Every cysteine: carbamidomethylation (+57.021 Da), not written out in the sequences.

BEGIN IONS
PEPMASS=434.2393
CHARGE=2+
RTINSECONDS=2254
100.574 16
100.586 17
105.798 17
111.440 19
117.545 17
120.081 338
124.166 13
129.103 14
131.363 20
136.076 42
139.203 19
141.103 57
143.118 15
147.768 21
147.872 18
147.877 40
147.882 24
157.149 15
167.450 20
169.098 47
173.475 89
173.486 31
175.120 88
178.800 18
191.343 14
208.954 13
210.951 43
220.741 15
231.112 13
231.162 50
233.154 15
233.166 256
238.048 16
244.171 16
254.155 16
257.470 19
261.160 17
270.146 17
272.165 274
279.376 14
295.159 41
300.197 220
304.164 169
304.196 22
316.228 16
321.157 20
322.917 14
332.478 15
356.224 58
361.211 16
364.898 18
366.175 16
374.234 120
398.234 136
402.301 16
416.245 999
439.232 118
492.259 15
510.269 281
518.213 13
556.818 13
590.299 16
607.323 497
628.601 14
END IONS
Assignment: FLPATYR
Certainty: fairly confident
Calculated monoisotopic mass: 866.4650 Da
Error: -1.1 ppm
Explained intensity: 43%
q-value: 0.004
From protein: Ribulose-phosphate 3-epimerase (rpe, Q728S2)
Position in protein: 146-152
Precursor neutral mass: 866.464 Da
Stretches of unproven order: F1-L2, T5-Y6
Peak annotations: y5 607.323, Imm-F 120.081, y4 510.269, a2 233.166, y5^2 304.164, y3 439.232, y1 175.120, int. PA-28 141.103, int. PA 169.098, Imm-Y 136.076, y5-18^2 295.159, y2-17 321.157, int. PAT 270.146, b2 261.160, y5-17 590.299, y4-18 492.259

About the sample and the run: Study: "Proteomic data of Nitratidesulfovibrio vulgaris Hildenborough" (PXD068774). Species sampled: Nitratidesulfovibrio vulgaris str. Hildenborough. The study examines how the sulfonamide antibiotic sulfamethoxazole (SMX) affects the physiology and proteome of the sulfate-reducing bacterium Nitratidesulfovibrio vulgaris Hildenborough, which transforms SMX anaerobically. Triplicate cultures grown on hydrogen plus acetate with sulfate, with or without 100 µM SMX, and SMX cultures grown with lactate and sulfate were harvested in stationary phase for label-free shotgun proteomics. Cell pellets freeze-thaw lysed, deoxycholate, DTT/IAA, in-solution trypsin digestion, BSA spike, C18 ziptip desalting; nanoLC C18 120-min gradient, Orbitrap Fusion positive mode, CID MS2 in ion trap, label-free. Sample details: strain: Hildenborough DSM 644; material: whole cell pellet; treatment: no sulfamethoxazole; dose: 0 µM; medium: hydrogen, acetate, sulfate; time: day 31, late stationary phase; extract: tryptic digest of crude extract. The digesting enzyme was trypsin. Run on Orbitrap Fusion, fragmented with HCD.